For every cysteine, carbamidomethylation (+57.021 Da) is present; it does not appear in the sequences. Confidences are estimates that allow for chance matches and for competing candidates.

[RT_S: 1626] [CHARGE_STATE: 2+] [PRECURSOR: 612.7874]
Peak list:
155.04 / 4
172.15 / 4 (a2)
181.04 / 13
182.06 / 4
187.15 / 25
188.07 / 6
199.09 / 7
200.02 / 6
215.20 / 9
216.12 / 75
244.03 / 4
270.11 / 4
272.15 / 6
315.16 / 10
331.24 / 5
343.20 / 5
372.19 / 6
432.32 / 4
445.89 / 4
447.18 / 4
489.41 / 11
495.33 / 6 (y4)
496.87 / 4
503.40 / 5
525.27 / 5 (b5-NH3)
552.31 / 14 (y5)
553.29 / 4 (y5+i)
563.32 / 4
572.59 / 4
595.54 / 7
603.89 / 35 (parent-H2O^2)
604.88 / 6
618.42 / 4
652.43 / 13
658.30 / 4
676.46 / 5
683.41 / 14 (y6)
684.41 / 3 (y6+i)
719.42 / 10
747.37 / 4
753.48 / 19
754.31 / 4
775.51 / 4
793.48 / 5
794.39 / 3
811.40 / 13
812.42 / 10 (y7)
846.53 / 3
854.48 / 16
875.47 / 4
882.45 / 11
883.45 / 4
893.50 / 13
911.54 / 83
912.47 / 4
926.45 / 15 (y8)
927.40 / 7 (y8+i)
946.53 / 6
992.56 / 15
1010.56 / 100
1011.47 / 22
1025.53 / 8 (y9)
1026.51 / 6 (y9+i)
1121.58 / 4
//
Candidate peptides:
1) QAVNEMGSNFK	90%
Modifications: none
Elemental formula: C51H81N15O18S
Intensity explained: 18%
Bonds covered: 6 of 10
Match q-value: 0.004
Measured neutral mass: 1223.560 Da
Stretches of unproven order: Q1-A2, S8-K11

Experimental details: Peptides were generated by digestion with trypsin. Setup: Orbitrap Fusion Lumos, HCD. Fragments were measured at unit resolution, so match them within 0.5 m/z.